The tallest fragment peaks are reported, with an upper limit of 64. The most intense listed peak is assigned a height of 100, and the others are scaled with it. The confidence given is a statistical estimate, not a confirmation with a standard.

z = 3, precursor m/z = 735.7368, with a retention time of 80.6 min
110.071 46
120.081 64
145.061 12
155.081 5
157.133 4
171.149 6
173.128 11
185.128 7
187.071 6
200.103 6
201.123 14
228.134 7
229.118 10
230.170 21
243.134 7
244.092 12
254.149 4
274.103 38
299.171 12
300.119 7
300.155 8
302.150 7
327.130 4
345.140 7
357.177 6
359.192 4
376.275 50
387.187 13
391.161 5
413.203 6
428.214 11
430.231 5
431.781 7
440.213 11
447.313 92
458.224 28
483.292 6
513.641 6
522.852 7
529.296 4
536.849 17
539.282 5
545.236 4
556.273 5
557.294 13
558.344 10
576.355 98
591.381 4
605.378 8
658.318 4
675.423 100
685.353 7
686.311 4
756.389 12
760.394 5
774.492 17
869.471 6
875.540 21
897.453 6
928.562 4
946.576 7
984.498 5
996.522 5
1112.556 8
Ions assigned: Imm-F = 120.081, b2 = 145.061, int(LA-28) = 157.133, int(TV-28) = 173.128, int(LA) = 185.128, int(GE) = 187.071, int(QA) = 200.103, int(TV) = 201.123, int(VQ) = 228.134, int(LD) = 229.118, tag ion = 230.170, int(EL) = 243.134, int(DQ) = 244.092, b3 = 274.103, int(AVQ) = 299.171, int(GEL) = 300.155, int(LDQ) = 357.177, a4 = 359.192, y1 = 376.275, b4 = 387.187, int(DQF) = 391.161, int(QALD) = 428.214, a5 = 430.231, b5-18 = 440.213, y2 = 447.313, b5 = 458.224, a6 = 529.296, b6-18 = 539.282, b6 = 557.294, y3-18 = 558.344, y3 = 576.355, y4 = 675.423, b7 = 685.353, b8 = 756.389, y5 = 774.492, b9 = 869.471, y6 = 875.540, y7-18 = 928.562, y7 = 946.576, b10 = 984.498, b11 = 1112.556
Best hit: SGELAVQALDQFATVVEAK[TMT6plex] (99%)
Elemental formula: C95[13C]4H162N23[15N]O32
Backbone bonds with an ion: 17 of 18
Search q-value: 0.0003
Source protein: Very long-chain specific acyl-CoA dehydrogenase, mitochondrial (Acadvl, P50544)
Residues: 533-551
Organism: Mus musculus

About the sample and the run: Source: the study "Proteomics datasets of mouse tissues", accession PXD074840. Organism(s): Mus musculus. Sample conditions: strain: C57BL/6N; sex: male and female mixed in TMT set. The protein sample was treated with trypsin for digestion. Recorded with HCD fragmentation (instrument: Orbitrap Exploris 240).